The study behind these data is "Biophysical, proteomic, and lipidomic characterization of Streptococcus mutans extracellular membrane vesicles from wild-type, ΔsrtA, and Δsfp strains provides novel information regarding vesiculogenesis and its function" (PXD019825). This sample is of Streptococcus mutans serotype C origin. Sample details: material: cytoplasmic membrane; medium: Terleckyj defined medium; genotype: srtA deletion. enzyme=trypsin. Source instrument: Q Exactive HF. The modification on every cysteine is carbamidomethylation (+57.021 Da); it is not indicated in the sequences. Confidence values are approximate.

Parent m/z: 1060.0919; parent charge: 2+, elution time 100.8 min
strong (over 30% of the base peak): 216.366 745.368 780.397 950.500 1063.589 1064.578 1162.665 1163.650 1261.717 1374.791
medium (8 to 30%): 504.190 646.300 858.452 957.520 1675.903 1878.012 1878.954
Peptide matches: {"IKSDSDVLVVIGIGGSYLGAR": "90%"}
PTMs: none; Monoisotopic mass: 2118.1685 Da; Mass error: +0.4 ppm; Protein: Glucose-6-phosphate isomerase (pgi, A0A4P9D6M8); Protein positions: 70-90; Organism: Streptococcus mutans; Residues the ladder does not order: I1-D6, G12-I13, G14-R21
Ion assignments:
646.30: b6
745.37: b7
780.40: y8
858.45: b8
950.50: y10
957.52: b9
1063.59: y11
1261.72: y13
1374.79: y14